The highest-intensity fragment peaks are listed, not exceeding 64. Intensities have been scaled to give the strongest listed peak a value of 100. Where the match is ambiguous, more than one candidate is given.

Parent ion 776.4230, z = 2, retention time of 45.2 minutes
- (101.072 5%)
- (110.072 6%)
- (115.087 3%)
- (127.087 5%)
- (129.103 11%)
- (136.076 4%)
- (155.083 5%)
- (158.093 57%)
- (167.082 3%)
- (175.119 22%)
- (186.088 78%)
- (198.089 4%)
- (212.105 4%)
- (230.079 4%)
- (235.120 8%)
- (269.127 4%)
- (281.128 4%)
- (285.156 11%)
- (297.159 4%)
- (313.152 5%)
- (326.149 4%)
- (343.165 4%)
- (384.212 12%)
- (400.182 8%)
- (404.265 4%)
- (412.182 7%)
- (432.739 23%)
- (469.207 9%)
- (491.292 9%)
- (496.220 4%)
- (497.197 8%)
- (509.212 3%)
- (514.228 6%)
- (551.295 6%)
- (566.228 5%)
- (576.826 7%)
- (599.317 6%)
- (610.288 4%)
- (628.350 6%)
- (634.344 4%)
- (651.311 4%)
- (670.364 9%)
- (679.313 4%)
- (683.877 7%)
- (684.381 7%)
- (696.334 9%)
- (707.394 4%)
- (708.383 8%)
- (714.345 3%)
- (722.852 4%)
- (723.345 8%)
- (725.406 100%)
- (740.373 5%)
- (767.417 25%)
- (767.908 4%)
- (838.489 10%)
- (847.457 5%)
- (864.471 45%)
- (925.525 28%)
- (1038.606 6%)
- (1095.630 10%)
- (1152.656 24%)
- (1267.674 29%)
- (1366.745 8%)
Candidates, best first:
  [Carbamidomethyl]-GAVDGGLSIPHSTKR [65%]
Peak annotations: y6 at 725.41; b2 at 186.09; a2 at 158.09; y12 at 1267.67; y8 at 925.53; parent-H2O++ at 767.42; y11 at 1152.66; y1 at 175.12; b3 at 285.16; y10 at 1095.63; y7 at 838.49; b8-H2O at 696.33; y4 at 491.29; y6-NH3 at 708.38; b4 at 400.18; internal PH at 235.12; y13 at 1366.75; y13++ isotope at 684.38; y13++ at 683.88; y11++ at 576.83; y9 at 1038.61; imm(H) at 110.07; b6 at 514.23; internal PHSTK at 551.30; y5 at 628.35; internal HST at 326.15; y3 at 404.27; internal DGG at 230.08; parent-NH3++ at 767.91; y12++ at 634.34; b6-H2O at 496.22; y6-H2O at 707.39; b8 at 714.35

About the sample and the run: Species listed for the study: Escherichia coli and Homo sapiens. Experimental condition: strain: HEK-293; material: cells; method: Q Exactive, data-dependent HCD, unlabeled. The protease used was trypsin. Fragmentation: HCD.